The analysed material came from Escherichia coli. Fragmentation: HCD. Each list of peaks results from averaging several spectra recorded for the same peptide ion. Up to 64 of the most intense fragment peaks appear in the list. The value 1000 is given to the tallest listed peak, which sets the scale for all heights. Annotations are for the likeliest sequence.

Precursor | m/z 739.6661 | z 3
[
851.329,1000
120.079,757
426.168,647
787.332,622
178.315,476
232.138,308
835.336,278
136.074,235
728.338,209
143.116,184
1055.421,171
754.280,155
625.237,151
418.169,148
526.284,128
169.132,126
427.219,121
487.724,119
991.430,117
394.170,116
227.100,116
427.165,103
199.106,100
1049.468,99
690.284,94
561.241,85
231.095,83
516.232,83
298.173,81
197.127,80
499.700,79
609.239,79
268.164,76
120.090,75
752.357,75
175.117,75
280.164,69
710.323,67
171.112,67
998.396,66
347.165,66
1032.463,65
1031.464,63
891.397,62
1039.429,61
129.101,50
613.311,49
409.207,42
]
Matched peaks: 175.117 y1 +R, 232.138 y2 +G, 347.165 y3 +D, 625.237 y5 +MM(+15.99), 754.280 y6 +E, 851.329 y7 +P, 426.168 y7(2+), 998.396 y8 +F, 499.700 y8(2+), 1055.421 y9 +G, 171.112 b2 +GL, 268.164 b3 +P, 561.241 y5-CH4SO, 690.284 y6-CH4SO, 787.332 y7-CH4SO, 394.170 y7-CH4SO(2+), 991.430 y9-CH4SO, 143.116 a2, 169.132 internal-PV-CO, 197.127 internal-PV, 199.106 internal-PE-CO, 227.100 internal-PE, 231.095 internal-TE, 280.164 internal-PVT-H2O, 298.173 internal-PVT, 427.219 internal-PVTE, 526.284 internal-PVTEV, 613.311 internal-PVTEVS, 120.079 F immonium, 136.074 Y immonium
Interpretation: GLPVTEVSDYTGFPEMM(+15.99)DGR [moderate, 65%]; alternatively GLPVTEVSDYTGFPEM(+15.99)MDGR [very low, 30%]
The fragments leave the site open.
Protein match: Bifunctional purine biosynthesis protein PurH (purH, P15639); Location: 48-67